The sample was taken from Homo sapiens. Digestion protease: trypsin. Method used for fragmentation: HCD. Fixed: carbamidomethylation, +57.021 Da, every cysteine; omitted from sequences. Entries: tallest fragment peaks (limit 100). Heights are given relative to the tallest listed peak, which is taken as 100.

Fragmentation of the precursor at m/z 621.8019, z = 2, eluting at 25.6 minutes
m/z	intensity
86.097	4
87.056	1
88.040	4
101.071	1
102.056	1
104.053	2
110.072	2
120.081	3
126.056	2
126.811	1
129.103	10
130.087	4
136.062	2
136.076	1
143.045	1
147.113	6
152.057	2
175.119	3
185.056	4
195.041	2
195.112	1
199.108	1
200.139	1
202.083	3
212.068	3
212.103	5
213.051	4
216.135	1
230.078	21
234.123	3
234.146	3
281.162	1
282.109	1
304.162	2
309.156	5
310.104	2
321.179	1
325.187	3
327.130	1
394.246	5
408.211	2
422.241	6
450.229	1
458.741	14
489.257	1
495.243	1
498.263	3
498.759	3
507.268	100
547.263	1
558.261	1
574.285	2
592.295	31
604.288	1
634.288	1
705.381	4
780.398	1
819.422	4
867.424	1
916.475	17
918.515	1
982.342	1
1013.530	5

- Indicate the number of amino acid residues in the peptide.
  12 residues long.

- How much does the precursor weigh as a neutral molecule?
  Take the m/z, subtract 1.00728, multiply what remains by 2, and you get 1241.589 Da.

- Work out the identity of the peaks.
  147.113 [y1], 234.146 [y2], 321.179 [y3], 408.211 [y4], 495.243 [y5], 592.295 [y6], 705.381 [y7], 819.422 [y8], 916.475 [y9], 458.741 [y9^2+], 1013.530 [y10], 507.268 [y10^2+], 230.078 [b2], 327.130 [b3], 129.103 [y1-H2O], 130.087 [y1-NH3], 216.135 [y2-H2O], 574.285 [y6-H2O], 450.229 [y9-NH3^2+], 498.263 [y10-H2O^2+], 498.759 [y10-NH3^2+], 212.068 [b2-H2O], 213.051 [b2-NH3], 310.104 [b3-NH3], 634.288 [b6-NH3], 88.040 [a1], 202.083 [a2], 195.112 [int(PP)], 212.103 [int(NP)], 309.156 [int(NPP)], 325.187 [int(PNI)], 422.241 [int(PPNI)], 86.097 [L/I immonium], 87.056 [N immonium]

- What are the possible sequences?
  1. DNPPNIPSSSSK	0.99

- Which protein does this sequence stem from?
  Mitochondrial inner membrane protein OXA1L (OXA1L, Q15070), residues 412 to 423.

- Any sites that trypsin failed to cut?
  None.